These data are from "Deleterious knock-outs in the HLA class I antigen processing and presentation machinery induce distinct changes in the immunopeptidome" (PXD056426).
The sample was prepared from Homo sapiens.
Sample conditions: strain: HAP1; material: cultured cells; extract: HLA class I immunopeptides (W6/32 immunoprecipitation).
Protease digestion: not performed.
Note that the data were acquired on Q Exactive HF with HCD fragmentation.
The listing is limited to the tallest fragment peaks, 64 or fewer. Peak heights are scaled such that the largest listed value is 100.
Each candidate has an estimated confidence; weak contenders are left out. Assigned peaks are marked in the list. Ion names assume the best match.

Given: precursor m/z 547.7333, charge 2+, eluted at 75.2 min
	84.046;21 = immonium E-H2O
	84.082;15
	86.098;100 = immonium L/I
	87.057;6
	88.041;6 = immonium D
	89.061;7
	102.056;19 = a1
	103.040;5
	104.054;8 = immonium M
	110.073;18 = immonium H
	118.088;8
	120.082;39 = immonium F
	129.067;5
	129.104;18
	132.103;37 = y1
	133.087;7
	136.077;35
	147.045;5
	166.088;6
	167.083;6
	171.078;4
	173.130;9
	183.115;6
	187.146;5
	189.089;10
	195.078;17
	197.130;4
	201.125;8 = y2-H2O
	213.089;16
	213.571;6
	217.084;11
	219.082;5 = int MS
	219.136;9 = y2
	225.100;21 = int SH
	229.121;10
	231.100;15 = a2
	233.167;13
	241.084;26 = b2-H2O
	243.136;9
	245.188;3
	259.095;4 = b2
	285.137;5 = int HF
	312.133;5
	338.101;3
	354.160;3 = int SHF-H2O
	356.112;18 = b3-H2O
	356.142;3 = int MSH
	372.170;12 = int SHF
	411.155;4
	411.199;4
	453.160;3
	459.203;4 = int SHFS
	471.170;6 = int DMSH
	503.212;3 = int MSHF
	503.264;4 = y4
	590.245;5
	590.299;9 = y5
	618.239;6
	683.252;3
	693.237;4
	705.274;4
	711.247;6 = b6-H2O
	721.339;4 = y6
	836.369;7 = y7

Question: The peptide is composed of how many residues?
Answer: 9 residues.

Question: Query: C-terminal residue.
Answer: Leucine or isoleucine (L/I).

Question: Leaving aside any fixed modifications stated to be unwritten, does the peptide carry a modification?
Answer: No reportable modification.

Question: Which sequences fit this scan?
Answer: EEDMSHFSL, secure